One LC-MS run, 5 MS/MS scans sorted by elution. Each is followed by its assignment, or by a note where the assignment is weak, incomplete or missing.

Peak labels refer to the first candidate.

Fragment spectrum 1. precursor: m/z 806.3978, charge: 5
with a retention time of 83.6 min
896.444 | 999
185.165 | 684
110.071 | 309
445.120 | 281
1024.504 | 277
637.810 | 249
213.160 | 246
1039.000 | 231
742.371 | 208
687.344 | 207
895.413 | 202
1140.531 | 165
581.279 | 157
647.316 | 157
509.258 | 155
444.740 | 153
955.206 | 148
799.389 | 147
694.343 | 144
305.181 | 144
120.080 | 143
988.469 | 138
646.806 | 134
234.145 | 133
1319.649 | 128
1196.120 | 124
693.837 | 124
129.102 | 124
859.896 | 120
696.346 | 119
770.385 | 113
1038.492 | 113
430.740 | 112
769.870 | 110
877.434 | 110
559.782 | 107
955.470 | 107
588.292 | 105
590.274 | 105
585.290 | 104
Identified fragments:
immonium H 110.07
immonium F 120.08
y1-H2O 129.10
a2 185.17
b2 213.16
y2 234.15
y3 305.18
b8++ 444.74
b9++ 509.26
b10++ 559.78
y13++ 581.28
y6 588.29
b12-H2O++ 637.81
b12++ 646.81
b12++ 13C 647.32
b13-H2O++ 687.34
y15++ 693.84
y15++ 13C 694.34
b13++ 696.35
y8 742.37
b14++ 769.87
y9 799.39
y18++ 859.90
y19++ 895.41
y10 896.44
y12 1024.50
y21++ 1038.49
y21++ 13C 1039.00
Putative IDs:
* LVSNHSLHETSSVFVDSLTK(+57.02)ATC(+57.02)APQHGAPGPGPADASK | 70%
* none of these | 30%

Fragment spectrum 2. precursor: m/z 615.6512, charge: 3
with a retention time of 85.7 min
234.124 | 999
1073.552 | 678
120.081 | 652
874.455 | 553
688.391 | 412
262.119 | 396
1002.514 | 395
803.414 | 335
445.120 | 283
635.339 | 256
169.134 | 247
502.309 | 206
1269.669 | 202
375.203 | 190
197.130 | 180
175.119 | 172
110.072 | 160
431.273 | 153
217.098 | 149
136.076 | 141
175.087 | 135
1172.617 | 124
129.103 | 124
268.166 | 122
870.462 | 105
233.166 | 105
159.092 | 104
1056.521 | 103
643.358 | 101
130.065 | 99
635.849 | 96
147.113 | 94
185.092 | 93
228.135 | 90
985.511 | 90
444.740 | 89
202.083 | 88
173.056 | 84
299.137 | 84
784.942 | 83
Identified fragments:
immonium F 120.08
immonium W 159.09
PV-CO internal 169.13
y1 175.12
SP internal 185.09
PV internal 197.13
NS internal 202.08
IN internal 228.14
a2 234.12
b2 262.12
PVA internal 268.17
NSP internal 299.14
b3 375.20
y3 431.27
y4 502.31
y11++ 635.34
y11++ 13C 635.85
y5 688.39
y6 803.41
y7 874.46
y8 1002.51
y9-NH3 1056.52
y9 1073.55
y10 1172.62
y11 1269.67
Putative IDs:
* NFINSPVAQADWAAK(+57.02)R | 75%
* none of these | 25%

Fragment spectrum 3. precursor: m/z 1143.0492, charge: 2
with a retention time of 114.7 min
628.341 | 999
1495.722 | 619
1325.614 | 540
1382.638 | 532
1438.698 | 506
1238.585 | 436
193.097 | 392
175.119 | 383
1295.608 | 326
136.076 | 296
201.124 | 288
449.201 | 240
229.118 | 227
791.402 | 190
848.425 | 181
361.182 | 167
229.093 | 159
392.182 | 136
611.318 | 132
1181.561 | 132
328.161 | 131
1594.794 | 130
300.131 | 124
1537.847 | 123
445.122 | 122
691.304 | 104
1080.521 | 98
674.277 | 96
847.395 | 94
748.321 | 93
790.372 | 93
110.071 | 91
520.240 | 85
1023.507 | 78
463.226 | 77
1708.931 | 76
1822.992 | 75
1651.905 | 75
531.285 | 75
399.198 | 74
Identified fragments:
immonium Y 136.08
y1 175.12
a2 201.12
NN internal 229.09
b2 229.12
ANN internal 300.13
NNV internal 328.16
y3 361.18
b3 392.18
ANNV internal 399.20
y5 531.29
y6-NH3 611.32
y6 628.34
b6-NH3 674.28
b6 691.30
b7 790.37
y7 791.40
y9 1080.52
y10 1181.56
y11 1238.59
y12 1295.61
y13 1382.64
y14 1495.72
y15 1594.79
Putative IDs:
* DLYANNVLSGGTTM(+57.02)YPGIADR | 70%
* none of these | 30%

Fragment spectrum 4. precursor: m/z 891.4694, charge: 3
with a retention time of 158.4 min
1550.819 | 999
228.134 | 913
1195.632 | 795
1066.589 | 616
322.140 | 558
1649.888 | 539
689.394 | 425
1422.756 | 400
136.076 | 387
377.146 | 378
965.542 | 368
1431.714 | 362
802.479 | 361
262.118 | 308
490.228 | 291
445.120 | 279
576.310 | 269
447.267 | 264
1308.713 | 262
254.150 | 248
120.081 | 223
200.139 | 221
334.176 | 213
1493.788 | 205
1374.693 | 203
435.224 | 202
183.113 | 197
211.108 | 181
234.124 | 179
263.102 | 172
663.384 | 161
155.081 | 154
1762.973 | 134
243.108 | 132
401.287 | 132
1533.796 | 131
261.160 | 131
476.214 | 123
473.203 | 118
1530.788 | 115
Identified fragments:
immonium F 120.08
immonium Y 136.08
a2 200.14
b2-NH3 211.11
b2 228.13
NF-CO internal 234.12
GAN internal 243.11
NF internal 262.12
FD internal 263.10
TGY internal 322.14
GYI internal 334.18
NFD internal 377.15
TGYI internal 435.22
y3 447.27
b4-NH3 473.20
NFDV internal 476.21
b4 490.23
y4 576.31
y5 689.39
y6 802.48
y7 965.54
y8 1066.59
y9 1195.63
y10 1308.71
y11 1422.76
y12 1493.79
y13-NH3 1533.80
y13 1550.82
y14 1649.89
y15 1762.97
Putative IDs:
* INFDVTGYIVGANIETYLLEK(+57.02)SR | 70%
* none of these | 30%

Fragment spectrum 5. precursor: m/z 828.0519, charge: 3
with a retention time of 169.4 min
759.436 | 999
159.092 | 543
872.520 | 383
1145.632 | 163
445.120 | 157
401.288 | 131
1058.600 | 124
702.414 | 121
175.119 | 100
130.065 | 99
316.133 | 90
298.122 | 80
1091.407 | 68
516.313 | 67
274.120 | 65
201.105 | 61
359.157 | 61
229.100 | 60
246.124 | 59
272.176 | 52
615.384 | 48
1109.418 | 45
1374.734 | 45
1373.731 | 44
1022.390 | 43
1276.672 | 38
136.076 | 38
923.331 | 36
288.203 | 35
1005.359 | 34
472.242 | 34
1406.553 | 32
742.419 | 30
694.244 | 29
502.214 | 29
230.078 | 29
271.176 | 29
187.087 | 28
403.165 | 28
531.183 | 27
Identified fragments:
immonium Y 136.08
immonium W 159.09
y1 175.12
PM-CO internal 201.11
PM internal 229.10
DN internal 230.08
y2-NH3 271.18
a2 274.12
y2 288.20
SPM-H2O internal 298.12
SPM internal 316.13
DGVS internal 359.16
y3 401.29
SPMS internal 403.17
PMSW internal 502.21
y4 516.31
b4 531.18
y5 615.38
b5 694.24
y6 702.41
y7 759.44
y8 872.52
b9-NH3 1005.36
b9 1022.39
y9 1058.60
b10-H2O 1091.41
b10 1109.42
y10 1145.63
y11 1276.67
y12 1373.73
y12 13C 1374.73
Putative IDs:
* WDNN(+0.98)YGDGVSPMSWIGSVDILR | 50%
* WDN(+0.98)NYGDGVSPMSWIGSVDILR | 45%
The fragments leave the site open.

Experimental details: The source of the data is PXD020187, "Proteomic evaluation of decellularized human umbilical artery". Sample source (organism): Homo sapiens. Tissue solubilised in urea/thiourea/CHAPS buffer, filter-aided reduction, alkylation and trypsin digestion; nanoLC C18 (50 cm) 240 min gradient on Orbitrap Elite, positive ESI, top-10 HCD, label-free. Experimental condition: material: umbilical artery; treatment: decellularized (CHAPS then SDS detergent). Digestion protease: trypsin. Fragmentation method: HCD.